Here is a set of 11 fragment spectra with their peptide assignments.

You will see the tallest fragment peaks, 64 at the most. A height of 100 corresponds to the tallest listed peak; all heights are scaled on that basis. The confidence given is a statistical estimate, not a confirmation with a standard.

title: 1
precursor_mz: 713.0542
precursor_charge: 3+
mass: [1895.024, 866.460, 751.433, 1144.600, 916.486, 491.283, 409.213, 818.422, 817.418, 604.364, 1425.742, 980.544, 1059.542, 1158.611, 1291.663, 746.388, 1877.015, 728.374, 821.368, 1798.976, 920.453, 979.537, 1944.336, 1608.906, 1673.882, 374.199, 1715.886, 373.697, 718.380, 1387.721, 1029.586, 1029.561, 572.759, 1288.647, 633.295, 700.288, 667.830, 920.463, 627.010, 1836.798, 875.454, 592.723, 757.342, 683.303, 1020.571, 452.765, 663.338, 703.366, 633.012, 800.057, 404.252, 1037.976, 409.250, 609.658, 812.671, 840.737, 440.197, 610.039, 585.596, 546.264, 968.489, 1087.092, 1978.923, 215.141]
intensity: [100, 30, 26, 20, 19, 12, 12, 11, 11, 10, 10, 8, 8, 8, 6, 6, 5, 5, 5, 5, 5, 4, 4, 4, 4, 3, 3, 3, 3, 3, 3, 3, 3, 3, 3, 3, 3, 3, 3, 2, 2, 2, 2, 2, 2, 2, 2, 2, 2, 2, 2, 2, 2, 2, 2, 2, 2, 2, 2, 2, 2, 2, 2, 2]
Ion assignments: a2+ (215.141); y4+ (404.252); y5+ (491.283); internal PPDHV (546.264); y6+ (604.364); internal PPDHVS (633.295); y7+ (751.433); y8+ (866.460); y9+ (979.537); b10+ (1059.542); b11+ (1158.611); b16-H2O+ (1715.886); y18-H2O+ (1877.015); y18+ (1895.024)
Proposed sequence: LEPPDHVSLAVLDFISSLGK (90%)

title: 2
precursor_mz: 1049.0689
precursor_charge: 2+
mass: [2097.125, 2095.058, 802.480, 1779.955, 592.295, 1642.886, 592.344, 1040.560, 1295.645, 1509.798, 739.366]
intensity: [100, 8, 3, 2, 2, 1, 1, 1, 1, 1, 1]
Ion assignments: b5+ (592.295); y5+ (592.344); b6+ (739.366); y7+ (802.480); p-NH3++ (1040.560); b11+ (1295.645); y14+ (1642.886); y15+ (1779.955); p+ (2097.125)
Proposed sequence: FAVHHFSQEVLPIFLNAK (90%)

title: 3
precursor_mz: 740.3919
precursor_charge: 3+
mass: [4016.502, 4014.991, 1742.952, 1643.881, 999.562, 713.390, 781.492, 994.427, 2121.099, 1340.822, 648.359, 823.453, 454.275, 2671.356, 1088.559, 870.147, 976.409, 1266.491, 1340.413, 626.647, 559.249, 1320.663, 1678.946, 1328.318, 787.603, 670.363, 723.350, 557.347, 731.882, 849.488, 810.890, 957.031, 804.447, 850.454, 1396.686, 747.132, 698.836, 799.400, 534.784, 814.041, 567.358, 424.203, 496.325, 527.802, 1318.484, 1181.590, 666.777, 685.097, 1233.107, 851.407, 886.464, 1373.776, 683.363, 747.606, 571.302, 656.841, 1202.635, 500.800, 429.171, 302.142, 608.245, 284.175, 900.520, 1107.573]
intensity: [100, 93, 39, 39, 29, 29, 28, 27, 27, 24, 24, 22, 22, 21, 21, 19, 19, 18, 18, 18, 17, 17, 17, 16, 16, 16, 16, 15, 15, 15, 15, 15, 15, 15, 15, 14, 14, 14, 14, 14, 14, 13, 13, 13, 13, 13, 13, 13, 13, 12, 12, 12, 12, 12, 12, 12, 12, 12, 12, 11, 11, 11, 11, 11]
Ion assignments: a3+ (302.142); y4+ (454.275); b5-NH3+ (559.249); y5+ (567.358); y7+ (781.492); b9-H2O+ (976.409); b9+ (994.427); y9+ (999.562); y15+ (1643.881); y16-CH4SO+ (1678.946); y16+ (1742.952)
Proposed sequence: QNSFVAEAM[Oxidation]LLM[Oxidation]ATILHLGK (90%)

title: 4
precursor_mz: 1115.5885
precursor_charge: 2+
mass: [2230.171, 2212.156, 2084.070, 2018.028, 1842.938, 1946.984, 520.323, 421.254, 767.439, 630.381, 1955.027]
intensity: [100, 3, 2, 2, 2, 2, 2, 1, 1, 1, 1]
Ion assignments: b4+ (421.254); b5+ (520.323); y5+ (630.381); y6+ (767.439); y15+ (1946.984); b16+ (1955.027); y16+ (2018.028); b17+ (2084.070); p+ (2230.171)
Proposed sequence: LVAHVSWELQHYHQLLEK (90%)

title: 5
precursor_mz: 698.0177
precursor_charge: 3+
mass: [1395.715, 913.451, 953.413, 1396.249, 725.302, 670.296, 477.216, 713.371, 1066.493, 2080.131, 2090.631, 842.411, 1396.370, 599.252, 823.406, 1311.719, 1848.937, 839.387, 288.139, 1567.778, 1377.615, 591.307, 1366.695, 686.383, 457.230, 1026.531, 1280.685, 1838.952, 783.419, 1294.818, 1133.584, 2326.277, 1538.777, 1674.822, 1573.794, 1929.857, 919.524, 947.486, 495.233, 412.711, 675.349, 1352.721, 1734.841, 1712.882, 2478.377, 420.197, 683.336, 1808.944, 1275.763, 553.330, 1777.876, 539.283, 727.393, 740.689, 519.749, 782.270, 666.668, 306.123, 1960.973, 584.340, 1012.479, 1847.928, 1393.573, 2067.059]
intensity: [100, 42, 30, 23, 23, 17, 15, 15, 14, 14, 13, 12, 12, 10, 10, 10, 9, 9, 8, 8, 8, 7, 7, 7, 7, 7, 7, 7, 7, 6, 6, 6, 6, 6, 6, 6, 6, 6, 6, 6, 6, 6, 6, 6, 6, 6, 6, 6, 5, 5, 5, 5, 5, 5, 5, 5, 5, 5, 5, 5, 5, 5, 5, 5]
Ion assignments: y8++ (457.230); y6+ (713.371); b6+ (725.302); y7+ (842.411); y8+ (913.451); b8+ (953.413); y9+ (1026.531); b9+ (1066.493); y16+ (1848.937)
Proposed sequence: DQHC[Carbamidomethyl]IALDLIAEANHFPK (90%)

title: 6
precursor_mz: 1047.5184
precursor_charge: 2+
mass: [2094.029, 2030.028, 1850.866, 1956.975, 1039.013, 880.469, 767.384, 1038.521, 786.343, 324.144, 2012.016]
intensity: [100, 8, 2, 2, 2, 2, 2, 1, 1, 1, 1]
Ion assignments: b2+ (324.144); b7+ (767.384); y6+ (786.343); b8+ (880.469); p-H2O++ (1038.521); p-NH3++ (1039.013); b16+ (1850.866); y17+ (1956.975); p+ (2094.029)
Proposed sequence: HWGSSVLLVDLTHEEM[Oxidation]PK (90%)

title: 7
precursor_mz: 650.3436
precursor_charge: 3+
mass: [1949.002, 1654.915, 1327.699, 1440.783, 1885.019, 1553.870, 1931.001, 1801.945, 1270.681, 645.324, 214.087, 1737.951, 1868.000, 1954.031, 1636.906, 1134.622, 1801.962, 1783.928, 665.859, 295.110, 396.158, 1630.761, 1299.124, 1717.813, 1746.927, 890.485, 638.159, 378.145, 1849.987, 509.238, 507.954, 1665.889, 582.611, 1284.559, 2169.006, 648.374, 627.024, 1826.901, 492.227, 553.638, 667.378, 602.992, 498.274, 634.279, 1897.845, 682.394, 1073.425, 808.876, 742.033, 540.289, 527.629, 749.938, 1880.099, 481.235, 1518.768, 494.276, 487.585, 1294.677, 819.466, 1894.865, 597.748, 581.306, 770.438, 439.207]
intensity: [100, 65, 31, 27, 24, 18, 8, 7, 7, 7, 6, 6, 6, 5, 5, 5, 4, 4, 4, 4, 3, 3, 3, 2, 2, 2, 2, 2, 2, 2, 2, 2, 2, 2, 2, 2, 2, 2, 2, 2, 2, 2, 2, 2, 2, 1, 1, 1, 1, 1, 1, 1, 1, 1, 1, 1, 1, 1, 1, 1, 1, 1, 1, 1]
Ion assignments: b2+ (295.110); b3-H2O+ (378.145); b3+ (396.158); y4+ (494.276); b4+ (509.238); y7+ (890.485); y10+ (1270.681); y11+ (1327.699); y12+ (1440.783); y13+ (1553.870); y14-H2O+ (1636.906); y14+ (1654.915); y15-CH4SO+ (1737.951); y15-H2O+ (1783.928); y15+ (1801.945)
Proposed sequence: FM[Oxidation]TLLGHSRPIWYVGR (99%)

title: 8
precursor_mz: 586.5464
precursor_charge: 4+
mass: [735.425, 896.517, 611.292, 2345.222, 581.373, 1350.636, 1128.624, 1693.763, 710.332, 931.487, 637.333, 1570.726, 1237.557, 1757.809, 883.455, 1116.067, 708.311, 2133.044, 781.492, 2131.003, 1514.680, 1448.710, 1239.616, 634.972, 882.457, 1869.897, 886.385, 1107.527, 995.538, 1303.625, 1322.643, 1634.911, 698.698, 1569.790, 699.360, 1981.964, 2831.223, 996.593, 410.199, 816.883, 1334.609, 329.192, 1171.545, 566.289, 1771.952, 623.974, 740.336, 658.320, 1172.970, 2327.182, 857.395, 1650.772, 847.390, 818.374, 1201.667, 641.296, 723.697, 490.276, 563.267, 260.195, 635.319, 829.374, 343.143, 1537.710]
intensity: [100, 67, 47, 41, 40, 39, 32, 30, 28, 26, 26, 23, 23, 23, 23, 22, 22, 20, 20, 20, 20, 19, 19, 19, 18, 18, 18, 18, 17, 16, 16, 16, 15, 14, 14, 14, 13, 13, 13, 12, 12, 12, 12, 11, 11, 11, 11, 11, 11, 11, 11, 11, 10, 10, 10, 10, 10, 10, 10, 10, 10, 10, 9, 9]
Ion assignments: y3+ (329.192); y16+++ (634.972); b19+++ (723.697); y7+ (735.425); y8+ (882.457); y9+ (995.538); y13-NH3+ (1448.710); y18+ (2131.003)
Proposed sequence: LVIDWHNYGYSIM[Oxidation]GLVHGPR (90%)

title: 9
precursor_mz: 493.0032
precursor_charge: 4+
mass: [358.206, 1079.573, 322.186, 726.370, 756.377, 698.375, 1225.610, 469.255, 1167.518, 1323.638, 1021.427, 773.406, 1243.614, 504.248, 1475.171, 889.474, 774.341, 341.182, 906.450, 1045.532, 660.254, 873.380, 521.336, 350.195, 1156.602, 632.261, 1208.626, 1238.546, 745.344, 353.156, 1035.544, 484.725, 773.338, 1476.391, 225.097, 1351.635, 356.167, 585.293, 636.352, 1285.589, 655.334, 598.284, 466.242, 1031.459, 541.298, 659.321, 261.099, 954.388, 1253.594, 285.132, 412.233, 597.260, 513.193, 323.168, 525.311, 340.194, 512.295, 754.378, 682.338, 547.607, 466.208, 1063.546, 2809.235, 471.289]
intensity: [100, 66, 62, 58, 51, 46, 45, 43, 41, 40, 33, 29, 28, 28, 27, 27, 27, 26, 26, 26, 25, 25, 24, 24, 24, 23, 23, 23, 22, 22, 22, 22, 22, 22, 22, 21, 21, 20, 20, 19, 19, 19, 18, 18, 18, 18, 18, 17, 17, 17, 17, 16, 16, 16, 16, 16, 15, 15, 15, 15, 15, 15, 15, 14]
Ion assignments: b3+ (322.186); y3-NH3+ (341.182); internal SHQ (353.156); y3+ (358.206); internal ISHQ (466.242); b4+ (469.255); y4+ (471.289); a6+ (698.375); b6+ (726.370); y7+ (906.450); a9+ (1035.544); b9-H2O+ (1045.532); b9+ (1063.546); y10-H2O+ (1225.610); y10+ (1243.614); a11+ (1323.638); b11+ (1351.635)
Proposed sequence: LAHFAWISHQC[Carbamidomethyl]FLPNK (90%)

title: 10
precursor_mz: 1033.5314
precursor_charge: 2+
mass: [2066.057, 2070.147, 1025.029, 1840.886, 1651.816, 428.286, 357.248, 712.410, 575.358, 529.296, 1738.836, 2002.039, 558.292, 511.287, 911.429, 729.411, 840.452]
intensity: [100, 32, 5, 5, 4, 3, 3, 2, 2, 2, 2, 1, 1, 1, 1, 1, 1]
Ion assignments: y3+ (357.248); y4+ (428.286); b6-H2O+ (511.287); b6+ (529.296); y5+ (575.358); y6+ (712.410); b8+ (729.411); y15+ (1651.816); y16+ (1738.836); p+ (2066.057)
Proposed sequence: LLTSGGLSEDFSFHFAPLK (90%)

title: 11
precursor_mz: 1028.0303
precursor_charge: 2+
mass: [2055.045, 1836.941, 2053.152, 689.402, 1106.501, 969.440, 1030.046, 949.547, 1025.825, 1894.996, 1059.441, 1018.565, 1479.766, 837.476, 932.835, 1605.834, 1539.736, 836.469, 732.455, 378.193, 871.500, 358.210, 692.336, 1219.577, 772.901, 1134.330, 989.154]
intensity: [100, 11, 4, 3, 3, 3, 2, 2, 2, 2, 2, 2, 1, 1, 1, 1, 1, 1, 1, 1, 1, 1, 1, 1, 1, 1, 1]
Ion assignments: y4+ (378.193); b6+ (689.402); y6+ (692.336); b7+ (836.469); b8+ (949.547); y9+ (969.440); y10+ (1106.501); y11+ (1219.577); y16+ (1836.941); p+ (2055.045)
Proposed sequence: AFPLFLFLHGGYWQSGSK (90%)

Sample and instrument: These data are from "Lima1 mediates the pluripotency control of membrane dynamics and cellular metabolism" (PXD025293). Species sampled: Mus musculus. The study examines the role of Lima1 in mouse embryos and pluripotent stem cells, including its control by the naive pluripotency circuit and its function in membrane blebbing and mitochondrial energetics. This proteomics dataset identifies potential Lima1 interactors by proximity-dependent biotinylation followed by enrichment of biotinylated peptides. The enzyme used for digestion was trypsin. Measurements were performed with timsTOF Pro as the instrument. The software merged each recognised isotope cluster into one peak at charge 1.